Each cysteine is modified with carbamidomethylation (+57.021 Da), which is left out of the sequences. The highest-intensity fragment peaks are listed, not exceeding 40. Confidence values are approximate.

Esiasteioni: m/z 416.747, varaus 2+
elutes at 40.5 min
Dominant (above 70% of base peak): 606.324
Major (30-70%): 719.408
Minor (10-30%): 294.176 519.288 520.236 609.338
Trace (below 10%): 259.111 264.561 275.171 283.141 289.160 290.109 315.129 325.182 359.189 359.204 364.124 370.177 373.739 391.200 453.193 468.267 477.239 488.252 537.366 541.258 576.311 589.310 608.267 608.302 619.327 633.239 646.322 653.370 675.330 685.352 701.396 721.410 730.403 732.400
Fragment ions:
* 519.288 = y5
* 606.324 = y6 +S
* 719.408 = y7 +L
* 701.396 = y7-H2O
Shortlist:
#1 ILSSIGSR (confidence 0.90)
Molecular formula: C35H65N11O12
Cleavages seen: 3 of 7
Protein match: Protein arg11, mitochondrial (arg11, P31318)
Position in protein: 68-75
Species: Schizosaccharomyces pombe
Measured neutral mass: 831.479 Da

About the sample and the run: Sample from Schizosaccharomyces pombe 927. Conditions of this sample: material: mitochondria; extract: anti-cMyc immunoprecipitate. Proteins were digested with trypsin. The data come from timsTOF Pro.